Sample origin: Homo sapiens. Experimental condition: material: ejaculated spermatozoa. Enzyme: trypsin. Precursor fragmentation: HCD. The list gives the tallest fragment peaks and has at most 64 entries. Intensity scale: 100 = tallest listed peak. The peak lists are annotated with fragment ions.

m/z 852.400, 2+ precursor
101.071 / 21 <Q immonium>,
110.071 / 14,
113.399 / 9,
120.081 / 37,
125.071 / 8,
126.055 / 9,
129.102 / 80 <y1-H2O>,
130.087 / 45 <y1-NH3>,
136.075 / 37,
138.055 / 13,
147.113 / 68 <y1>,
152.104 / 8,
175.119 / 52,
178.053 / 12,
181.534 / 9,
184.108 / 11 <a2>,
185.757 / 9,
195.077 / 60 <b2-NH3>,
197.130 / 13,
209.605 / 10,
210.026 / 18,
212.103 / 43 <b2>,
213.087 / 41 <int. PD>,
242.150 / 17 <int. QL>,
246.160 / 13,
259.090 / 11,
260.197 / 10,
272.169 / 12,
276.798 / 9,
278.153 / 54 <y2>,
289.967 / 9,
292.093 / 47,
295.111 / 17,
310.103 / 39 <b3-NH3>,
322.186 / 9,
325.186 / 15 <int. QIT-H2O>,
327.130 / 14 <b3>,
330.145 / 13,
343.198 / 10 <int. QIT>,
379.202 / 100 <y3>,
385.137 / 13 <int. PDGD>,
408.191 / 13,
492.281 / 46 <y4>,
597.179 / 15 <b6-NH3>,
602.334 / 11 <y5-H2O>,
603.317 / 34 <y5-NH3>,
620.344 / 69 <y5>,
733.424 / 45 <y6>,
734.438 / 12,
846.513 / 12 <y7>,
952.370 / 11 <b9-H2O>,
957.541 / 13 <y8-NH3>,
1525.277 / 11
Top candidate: NPDGDDDQLIQITMK picked at isotope +1, fairly high, 85%; alternatively other, very low, 15%
Modified residues: none
Elemental formula: C70H115N19O28S
Theoretical neutral mass: 1701.7880 Da
Cleavages seen: 9 of 14
From protein: Microsomal triglyceride transfer protein large subunit (MTTP, P55157)
Observed mass: 1702.785 Da (M+1 peak)
Order taken from the database: N1-P2, G4-Q8